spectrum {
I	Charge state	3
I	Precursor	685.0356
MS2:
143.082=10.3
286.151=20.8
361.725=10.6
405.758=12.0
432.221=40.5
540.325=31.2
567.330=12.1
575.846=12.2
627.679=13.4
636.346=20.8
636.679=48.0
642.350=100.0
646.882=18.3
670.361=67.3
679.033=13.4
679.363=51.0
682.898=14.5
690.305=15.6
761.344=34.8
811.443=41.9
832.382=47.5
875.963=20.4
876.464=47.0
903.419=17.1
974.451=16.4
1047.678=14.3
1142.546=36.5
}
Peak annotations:
642.350 → y18^3
679.363 → precursor-17^3
832.382 → y7
811.443 → b17^2
432.221 → y3
1142.546 → y11
761.344 → y6
540.325 → b11^2
286.151 → y2-17
875.963 → b18^2
646.882 → b14^2
903.419 → y8
974.451 → y9
690.305 → y5
679.033 → precursor-18^3
575.846 → b12^2
567.330 → b12-17^2
405.758 → b8^2
361.725 → b7-17^2
143.082 → int(AA)
Assignment: GAKRRAVATPAAAAAEEERQ
Est. probability: 0.90
Molecular formula: C84H145N31O29; Calculated monoisotopic mass: 2052.0824 Da; Precursor mass error: +1.2 ppm; Explained intensity: 71%; Bond coverage: 10 of 19; Protein: Large neutral amino acids transporter small subunit 1 (Slc7a5, Q9Z127)

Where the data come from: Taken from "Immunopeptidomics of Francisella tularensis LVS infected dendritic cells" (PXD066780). Keep in mind that nobody digested this sample with a protease before measuring it. Instrument = Q Exactive.